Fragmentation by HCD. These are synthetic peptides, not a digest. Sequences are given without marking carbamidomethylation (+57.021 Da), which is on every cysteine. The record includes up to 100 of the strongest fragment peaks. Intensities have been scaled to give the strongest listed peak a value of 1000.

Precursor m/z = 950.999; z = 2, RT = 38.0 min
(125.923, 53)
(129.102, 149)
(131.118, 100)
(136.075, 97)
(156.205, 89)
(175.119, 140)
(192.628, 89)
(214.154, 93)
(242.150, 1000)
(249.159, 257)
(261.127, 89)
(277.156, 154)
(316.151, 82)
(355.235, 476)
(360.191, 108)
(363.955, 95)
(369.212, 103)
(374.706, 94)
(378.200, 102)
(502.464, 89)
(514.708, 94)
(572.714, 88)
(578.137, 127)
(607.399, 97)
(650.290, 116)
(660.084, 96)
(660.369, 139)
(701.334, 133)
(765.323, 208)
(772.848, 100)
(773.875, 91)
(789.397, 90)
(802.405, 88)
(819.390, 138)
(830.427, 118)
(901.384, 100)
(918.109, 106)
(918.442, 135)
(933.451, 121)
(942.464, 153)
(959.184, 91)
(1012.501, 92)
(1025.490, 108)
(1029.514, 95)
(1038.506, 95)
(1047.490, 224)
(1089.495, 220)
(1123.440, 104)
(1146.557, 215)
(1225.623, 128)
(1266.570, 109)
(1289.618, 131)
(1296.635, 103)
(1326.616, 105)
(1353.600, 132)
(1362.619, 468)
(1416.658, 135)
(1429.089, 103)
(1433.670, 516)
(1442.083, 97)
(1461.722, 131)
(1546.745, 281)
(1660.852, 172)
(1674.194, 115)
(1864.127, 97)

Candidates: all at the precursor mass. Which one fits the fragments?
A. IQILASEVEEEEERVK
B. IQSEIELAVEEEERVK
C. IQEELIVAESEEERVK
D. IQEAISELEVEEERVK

Option A.

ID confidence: 99%
Ion assignments: b2 242.150, y12 1433.670, b3 355.235, y11 1362.619, y13 1546.745, y8 1047.490, y9 1146.557, prec-NH3^2 942.464, y1-H2O 129.102, y5 660.369, b14-H2O^2 819.390, y12-NH3 1416.658, y7 918.442, y14^2 830.427, a2 214.154, y13^2 773.875, y6 789.397, int SEV 316.151